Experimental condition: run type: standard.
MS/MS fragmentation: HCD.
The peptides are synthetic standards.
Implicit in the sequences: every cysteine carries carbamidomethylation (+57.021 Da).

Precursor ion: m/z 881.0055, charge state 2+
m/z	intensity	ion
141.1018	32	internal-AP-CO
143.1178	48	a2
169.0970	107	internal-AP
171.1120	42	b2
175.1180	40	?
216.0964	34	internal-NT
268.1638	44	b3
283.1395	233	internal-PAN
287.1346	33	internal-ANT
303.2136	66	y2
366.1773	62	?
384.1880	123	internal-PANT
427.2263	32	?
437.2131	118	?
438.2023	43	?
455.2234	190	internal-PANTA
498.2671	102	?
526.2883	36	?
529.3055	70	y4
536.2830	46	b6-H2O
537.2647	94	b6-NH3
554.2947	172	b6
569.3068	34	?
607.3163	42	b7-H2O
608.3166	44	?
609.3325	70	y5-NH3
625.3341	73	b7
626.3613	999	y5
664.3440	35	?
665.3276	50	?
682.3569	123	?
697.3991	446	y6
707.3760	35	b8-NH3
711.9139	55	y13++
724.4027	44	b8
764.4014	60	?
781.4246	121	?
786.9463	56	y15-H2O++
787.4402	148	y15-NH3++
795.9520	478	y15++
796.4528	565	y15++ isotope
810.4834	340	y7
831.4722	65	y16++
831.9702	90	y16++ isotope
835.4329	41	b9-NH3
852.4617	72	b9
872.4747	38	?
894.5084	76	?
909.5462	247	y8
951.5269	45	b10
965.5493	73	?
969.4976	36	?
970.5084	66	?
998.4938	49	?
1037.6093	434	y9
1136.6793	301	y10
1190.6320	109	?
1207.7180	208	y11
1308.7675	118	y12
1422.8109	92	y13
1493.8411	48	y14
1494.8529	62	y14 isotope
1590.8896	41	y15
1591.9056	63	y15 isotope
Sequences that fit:
* VAPANTAVQVIAPPERK, confident
PTMs: none
Chemical formula: C78H133N23O23
Calculated monoisotopic mass: 1759.9945 Da
Precursor mass error: +1.1 ppm
Backbone bonds with an ion: 14 of 16
Order taken from the database: P14-E15, R16-K17